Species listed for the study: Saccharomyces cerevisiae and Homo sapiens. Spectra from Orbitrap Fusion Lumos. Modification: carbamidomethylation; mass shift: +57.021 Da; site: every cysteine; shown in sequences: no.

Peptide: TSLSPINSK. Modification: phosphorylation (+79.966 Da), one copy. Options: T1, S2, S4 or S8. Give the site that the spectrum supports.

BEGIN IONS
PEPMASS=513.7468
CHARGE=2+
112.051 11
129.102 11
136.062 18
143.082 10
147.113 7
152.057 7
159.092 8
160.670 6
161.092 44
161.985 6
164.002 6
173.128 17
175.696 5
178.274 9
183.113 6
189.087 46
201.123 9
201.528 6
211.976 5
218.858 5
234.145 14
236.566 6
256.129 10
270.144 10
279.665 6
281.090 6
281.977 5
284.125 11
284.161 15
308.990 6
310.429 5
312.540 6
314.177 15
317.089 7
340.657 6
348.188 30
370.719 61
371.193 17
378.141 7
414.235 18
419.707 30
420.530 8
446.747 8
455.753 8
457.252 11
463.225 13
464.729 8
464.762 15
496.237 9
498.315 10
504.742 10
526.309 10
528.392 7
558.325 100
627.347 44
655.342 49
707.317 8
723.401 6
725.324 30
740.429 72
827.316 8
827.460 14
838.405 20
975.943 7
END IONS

It sits on S4: TSLS(+79.97)PINSK. On the basis of b2 at 189.087, y7++ at 419.707 and y6 at 725.324, the site that fits is S4, not S2. The ions b2 at 189.087, y7++ at 419.707 and y6 at 725.324 fit S4 and not T1. S4 fits y2 at 234.145, y3 at 348.188 and y5 at 558.325; the alternative, S8, fails to.

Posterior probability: 0.99
Fragment ions: 147.113 (y1) | 234.145 (y2) | 348.188 (y3) | 558.325 (y5) | 279.665 (y5++) | 725.324 (y6) | 838.405 (y7) | 419.707 (y7++) | 463.225 (y8++) | 189.087 (b2) | 129.102 (y1-H2O) | 627.347 (y6-H3PO4) | 707.317 (y6-H2O) | 314.177 (y6-H3PO4++) | 740.429 (y7-H3PO4) | 370.719 (y7-H3PO4++) | 827.460 (y8-H3PO4) | 414.235 (y8-H3PO4++) | 284.161 (b3-H2O) | 371.193 (b4-H3PO4) | 161.092 (a2) | 464.762 (parent-H3PO4++) | 504.742 (parent-H2O++) | 173.128 (internal SL-CO) | 183.113 (internal SL-H2O) | 201.123 (internal SL) | 281.090 (internal LS(+79.97)) | 378.141 (internal LS(+79.97)P)